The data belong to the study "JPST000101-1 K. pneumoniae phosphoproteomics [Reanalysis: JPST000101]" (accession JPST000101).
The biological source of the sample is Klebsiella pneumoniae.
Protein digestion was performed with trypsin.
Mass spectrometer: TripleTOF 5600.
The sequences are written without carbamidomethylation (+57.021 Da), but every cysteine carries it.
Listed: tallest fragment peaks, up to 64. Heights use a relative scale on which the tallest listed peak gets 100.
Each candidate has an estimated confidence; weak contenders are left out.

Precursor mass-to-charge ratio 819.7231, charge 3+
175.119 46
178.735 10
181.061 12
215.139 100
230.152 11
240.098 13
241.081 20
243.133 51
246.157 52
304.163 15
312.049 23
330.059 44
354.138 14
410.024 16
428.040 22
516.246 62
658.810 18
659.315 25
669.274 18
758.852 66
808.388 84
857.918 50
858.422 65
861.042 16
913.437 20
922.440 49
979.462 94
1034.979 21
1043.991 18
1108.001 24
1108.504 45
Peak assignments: [(175.119, "y1+ +R"), (246.157, "y2+ +A"), (516.246, "y8++"), (658.810, "y11++ +AVD"), (758.852, "y13++ +AE"), (808.388, "y14++ +V"), (857.918, "y15++ +V"), (922.440, "y16++ +E"), (979.462, "y17++ +N"), (243.133, "b2+ +LE"), (913.437, "y16-H2O++"), (1034.979, "y18-NH3++"), (215.139, "a2+"), (659.315, "y11++ 13C"), (858.422, "y15++ 13C")]
Putative peptide: LEEQNEVVAEAVDRQEENEAR
How sure: 0.99
Elemental formula: C99H161N31O42
Error: +2.4 ppm
Share of listed intensity explained: 71%
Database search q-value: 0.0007
Precursor neutral mass: 2456.147 Da
Order not fixed by the main ion series: L1-E2, E3-Q4, A9-E10, A11-D13, R14-E19